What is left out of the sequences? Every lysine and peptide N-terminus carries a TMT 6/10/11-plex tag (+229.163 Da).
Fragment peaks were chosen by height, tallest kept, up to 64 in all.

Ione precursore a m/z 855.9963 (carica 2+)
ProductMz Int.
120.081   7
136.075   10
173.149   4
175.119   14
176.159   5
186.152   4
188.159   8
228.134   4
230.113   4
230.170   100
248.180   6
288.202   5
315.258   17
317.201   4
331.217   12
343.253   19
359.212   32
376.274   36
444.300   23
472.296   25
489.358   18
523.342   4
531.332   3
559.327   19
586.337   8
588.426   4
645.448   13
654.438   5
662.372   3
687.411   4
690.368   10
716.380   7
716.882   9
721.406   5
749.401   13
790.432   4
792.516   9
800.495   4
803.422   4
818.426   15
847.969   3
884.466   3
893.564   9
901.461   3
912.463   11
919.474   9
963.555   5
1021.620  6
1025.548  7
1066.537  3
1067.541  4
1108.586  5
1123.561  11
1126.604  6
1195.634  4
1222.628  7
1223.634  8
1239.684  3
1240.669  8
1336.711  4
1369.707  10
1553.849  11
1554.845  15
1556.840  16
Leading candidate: ELSMQTFGVLK
Reliability: 0.99
Close rivals: none found
Modified residues: only the fixed ones; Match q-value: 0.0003; From protein: Probable ATP-dependent RNA helicase pitchoune (pit, Q9VD51); Species: Drosophila melanogaster; Order not fixed by the main ion series: none
Explained peaks: 120.08 -> imm. F, 230.11 -> int(QT), 230.17 -> tag ion, 331.22 -> a1, 359.21 -> b1, 376.27 -> y1, 444.30 -> a2, 472.30 -> b2, 489.36 -> y2, 531.33 -> a3, 559.33 -> b3, 588.43 -> y3, 645.45 -> y4, 662.37 -> a4, 690.37 -> b4, 790.43 -> a5, 792.52 -> y5, 818.43 -> b5, 893.56 -> y6, 901.46 -> b6-H2O, 919.47 -> b6, 1021.62 -> y7, 1066.54 -> b7, 1067.54 -> b7 isotope, 1123.56 -> b8, 1222.63 -> b9, 1223.63 -> b9 isotope, 1239.68 -> y9
Probable second peptide in the scan: IENYYLTLNLAR/2 at m/z 856.48, with 175.12 -> y1, 586.34 -> b3, 687.41 -> y6, 749.40 -> b4, 800.50 -> y7, 912.46 -> b5, 963.56 -> y8, 1025.55 -> b6, 1240.67 -> y10, 1369.71 -> y11

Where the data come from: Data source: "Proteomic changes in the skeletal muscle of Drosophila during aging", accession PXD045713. The origin of the sample is Drosophila melanogaster. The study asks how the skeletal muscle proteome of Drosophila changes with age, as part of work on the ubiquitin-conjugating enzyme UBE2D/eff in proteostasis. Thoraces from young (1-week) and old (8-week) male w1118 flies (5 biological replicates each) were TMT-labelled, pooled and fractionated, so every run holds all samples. Recorded for this sample: run type: fraction series; strain: w1118; material: thorax (skeletal muscle), male; mixed conditions: age 1 week and 8 weeks; fraction: 4. The peptides come from proteins digested with trypsin. Fragmentation: HCD; instrument: Orbitrap Fusion.